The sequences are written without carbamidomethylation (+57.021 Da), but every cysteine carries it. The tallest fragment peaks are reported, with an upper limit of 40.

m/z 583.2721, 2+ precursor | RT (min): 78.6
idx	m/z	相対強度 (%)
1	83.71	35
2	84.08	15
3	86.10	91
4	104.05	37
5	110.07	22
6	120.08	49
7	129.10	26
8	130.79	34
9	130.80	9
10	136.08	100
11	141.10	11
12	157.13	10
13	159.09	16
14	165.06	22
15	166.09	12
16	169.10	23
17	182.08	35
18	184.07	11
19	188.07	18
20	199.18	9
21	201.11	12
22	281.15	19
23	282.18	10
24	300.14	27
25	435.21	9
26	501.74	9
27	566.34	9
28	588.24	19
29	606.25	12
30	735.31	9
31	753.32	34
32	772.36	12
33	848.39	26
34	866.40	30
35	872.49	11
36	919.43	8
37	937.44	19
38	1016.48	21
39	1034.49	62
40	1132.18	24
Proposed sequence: MPALFSDHTF
Estimated confidence: firm, 99%
Other contenders: none found
Calculated mass: 1164.5274 Da | Precursor error: +1.9 ppm | Backbone bonds with an ion: 6 of 9 | Species: Homo sapiens | Measured neutral mass: 1164.530 Da | Residues whose order the peaks leave open: S6-T9
Fragment annotation: {"y1": 166.09, "y5": 606.25, "y6": 753.32, "y7": 866.40, "y8": 937.44, "y9": 1034.49, "b3": 300.14, "y5-H2O": 588.24, "y6-H2O": 735.31, "y7-H2O": 848.39, "y8-H2O": 919.43, "y9-H2O": 1016.48, "a2": 201.11, "internal-PA-CO": 141.10, "internal-PA": 169.10, "internal-PAL": 282.18, "imm(L/I)": 86.10, "imm(M)": 104.05, "imm(H)": 110.07, "imm(F)": 120.08}

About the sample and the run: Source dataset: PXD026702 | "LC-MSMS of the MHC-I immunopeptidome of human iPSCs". Sampled organism(s): Homo sapiens. Enzyme: none (no digestion step). MS instrument: Q Exactive HF.